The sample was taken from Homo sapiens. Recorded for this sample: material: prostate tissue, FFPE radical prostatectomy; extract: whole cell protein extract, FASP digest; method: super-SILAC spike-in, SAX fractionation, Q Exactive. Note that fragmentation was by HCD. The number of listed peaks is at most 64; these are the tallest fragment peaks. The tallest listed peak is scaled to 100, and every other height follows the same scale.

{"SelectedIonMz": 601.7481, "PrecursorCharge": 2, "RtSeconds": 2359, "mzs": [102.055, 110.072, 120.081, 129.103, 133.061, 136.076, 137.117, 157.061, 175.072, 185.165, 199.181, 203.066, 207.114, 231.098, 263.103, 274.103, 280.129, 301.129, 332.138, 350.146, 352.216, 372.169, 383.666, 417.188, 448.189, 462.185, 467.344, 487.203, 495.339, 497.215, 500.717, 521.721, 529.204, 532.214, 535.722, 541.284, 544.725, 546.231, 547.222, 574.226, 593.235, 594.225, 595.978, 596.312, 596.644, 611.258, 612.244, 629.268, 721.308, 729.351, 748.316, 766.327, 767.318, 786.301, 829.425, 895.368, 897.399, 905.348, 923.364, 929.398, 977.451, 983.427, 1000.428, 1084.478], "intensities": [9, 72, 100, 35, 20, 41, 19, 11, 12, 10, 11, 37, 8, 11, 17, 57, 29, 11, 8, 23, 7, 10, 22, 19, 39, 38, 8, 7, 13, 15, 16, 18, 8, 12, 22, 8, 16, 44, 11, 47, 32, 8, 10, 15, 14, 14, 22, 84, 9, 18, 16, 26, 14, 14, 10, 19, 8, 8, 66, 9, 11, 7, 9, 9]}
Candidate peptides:
1. SDAYHPDHFN, 0.99
Chemical formula: C53H67N15O18
Precursor mass error: +2.3 ppm
Intensity explained: 72%
Bonds covered: 8 of 9
Protein's organism: Homo sapiens
Observed mass: 1201.482 Da
Order not fixed by the main ion series: S1-D2
Annotated peaks: Imm-H (110.072) | Imm-F (120.081) | y1 (133.061) | Imm-Y (136.076) | a2 (175.072) | b2 (203.066) | y2-NH3 (263.103) | b3 (274.103) | y2 (280.129) | int(YH) (301.129) | int(HPD) (350.146) | int(AYH) (372.169) | y6^2 (383.666) | y3 (417.188) | b8^2 (462.185) | int(HPDH) (487.203) | int(PDHF) (497.215) | y8^2 (500.717) | y4 (532.214) | b9^2 (535.722) | a5 (546.231) | b5 (574.226) | parent-NH3^2 (593.235) | y5-H2O (611.258) | y5-NH3 (612.244) | y5 (629.268) | y6-H2O (748.316) | y6 (766.327) | b7 (786.301) | a8 (895.368) | b8-H2O (905.348) | b8 (923.364) | y7 (929.398) | y8 (1000.428)